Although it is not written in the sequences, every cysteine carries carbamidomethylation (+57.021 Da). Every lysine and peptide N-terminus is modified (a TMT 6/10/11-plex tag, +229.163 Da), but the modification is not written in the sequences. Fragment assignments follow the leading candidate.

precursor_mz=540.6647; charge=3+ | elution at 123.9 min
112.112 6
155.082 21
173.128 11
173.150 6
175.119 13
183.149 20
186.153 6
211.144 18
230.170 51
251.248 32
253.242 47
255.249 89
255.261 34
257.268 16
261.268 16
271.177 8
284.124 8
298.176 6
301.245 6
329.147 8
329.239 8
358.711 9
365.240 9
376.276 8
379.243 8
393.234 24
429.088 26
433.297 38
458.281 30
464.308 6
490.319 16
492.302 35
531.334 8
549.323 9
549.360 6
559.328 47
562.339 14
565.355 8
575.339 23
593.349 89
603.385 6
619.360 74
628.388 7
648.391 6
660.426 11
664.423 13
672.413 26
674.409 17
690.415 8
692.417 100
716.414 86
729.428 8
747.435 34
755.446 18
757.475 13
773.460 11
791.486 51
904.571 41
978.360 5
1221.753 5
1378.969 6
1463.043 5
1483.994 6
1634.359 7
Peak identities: 376.276 -> y(1) +K; 433.297 -> y(2) +G; 562.339 -> y(3) +E; 619.360 -> y(4) +G; 716.414 -> y(5) +P; 358.711 -> y(5)(2+); 393.234 -> b(1) +Y; 492.302 -> b(2) +V; 593.349 -> b(3) +T; 692.417 -> b(4) +V; 791.486 -> b(5) +V; 904.571 -> b(6) +I; 575.339 -> b(3)-H2O; 674.409 -> b(4)-H2O; 365.240 -> a(1); 464.308 -> a(2); 565.355 -> a(3); 664.423 -> a(4); 155.082 -> int. PG; 183.149 -> int. IP-CO; 211.144 -> int. IP; 284.124 -> int. PGE; 230.170 -> whole tag
Matches: {"YVTVVIPGEGK": "99%"}
PTMs: only the fixed ones | Monoisotopic mass: 1618.9700 Da | Precursor mass error: +1.4 ppm | From protein: Si:ch211-215k15.4 (A0A3Q2DAQ4) | Protein positions: 146-156 | Precursor neutral mass: 1618.972 Da

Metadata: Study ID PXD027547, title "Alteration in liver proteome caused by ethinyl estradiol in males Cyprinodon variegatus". Sample source (organism): Cyprinodon variegatus. Sample conditions: run type: fraction series; material: liver; sex: male; TMT mix: 5 ethinyl estradiol 100 ng/L pools and 5 solvent control (DMSO) pools; time: 7 days exposure. For digestion, trypsin was used. The data come from LTQ Orbitrap Elite.